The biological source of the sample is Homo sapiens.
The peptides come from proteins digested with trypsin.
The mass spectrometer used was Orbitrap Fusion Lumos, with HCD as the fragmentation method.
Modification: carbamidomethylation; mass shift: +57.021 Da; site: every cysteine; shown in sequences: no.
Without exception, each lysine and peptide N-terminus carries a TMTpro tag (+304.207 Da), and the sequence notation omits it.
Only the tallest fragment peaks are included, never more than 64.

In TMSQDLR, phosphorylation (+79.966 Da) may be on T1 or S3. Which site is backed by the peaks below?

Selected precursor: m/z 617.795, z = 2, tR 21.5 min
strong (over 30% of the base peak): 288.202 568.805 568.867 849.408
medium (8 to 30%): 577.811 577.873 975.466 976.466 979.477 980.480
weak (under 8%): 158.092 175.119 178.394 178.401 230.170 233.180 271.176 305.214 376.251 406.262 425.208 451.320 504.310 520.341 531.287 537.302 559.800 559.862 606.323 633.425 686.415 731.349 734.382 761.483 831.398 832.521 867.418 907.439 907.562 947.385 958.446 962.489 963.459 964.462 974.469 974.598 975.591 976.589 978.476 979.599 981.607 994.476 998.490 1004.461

The peptide is TMS(ph)QDLR; the site is S3. A modification at S3 accounts for b1 at 406.262 and b2 at 537.302, whereas one at T1 does not.

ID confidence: 0.99
Ions assigned: 158.092 y1-NH3, 175.119 y1, 271.176 y2-NH3, 288.202 y2, 305.214 tag ion, 406.262 b1, 531.287 y4, 537.302 b2, 568.805 prec-H3PO4^2, 606.323 b3-H3PO4, 731.349 y6-H3PO4, 734.382 b4-H3PO4, 849.408 b5-H3PO4, 947.385 b5, 962.489 b6-H3PO4